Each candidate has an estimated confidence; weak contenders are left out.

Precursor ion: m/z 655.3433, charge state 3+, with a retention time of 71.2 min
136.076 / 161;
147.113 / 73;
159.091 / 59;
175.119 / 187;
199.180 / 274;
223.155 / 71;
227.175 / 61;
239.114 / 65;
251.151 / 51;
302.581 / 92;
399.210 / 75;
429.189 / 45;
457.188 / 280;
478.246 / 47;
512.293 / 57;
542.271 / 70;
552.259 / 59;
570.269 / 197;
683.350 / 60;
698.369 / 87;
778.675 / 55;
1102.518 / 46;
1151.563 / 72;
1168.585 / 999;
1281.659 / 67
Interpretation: IISMTHIPSGTQWLHSR
Confidence: good
Elemental formula: C87H138N26O24S
Calculated monoisotopic mass: 1963.0098 Da
Backbone bonds with an ion: 7 of 16
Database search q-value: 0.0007
Taxon: Cajanus cajan
Precursor neutral mass: 1963.008 Da
Stretches of unproven order: S3-H6, P8-Q12, H15-S16
Explained peaks: immonium W at 159.091, y1 at 175.119, a2 at 199.180, internal HI-CO at 223.155, b2 at 227.175, internal TH at 239.114, internal HI at 251.151, y3 at 399.210, internal SMTH at 457.188, y4 at 512.293, b6 at 683.350, y5 at 698.369, y10-NH3 at 1151.563, y10 at 1168.585, y11 at 1281.659

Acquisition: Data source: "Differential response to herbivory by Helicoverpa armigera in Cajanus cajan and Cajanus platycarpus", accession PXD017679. Derived from Cajanus cajan. The sample: material: leaf. The peptides result from digestion with trypsin. Measured on Q Exactive HF.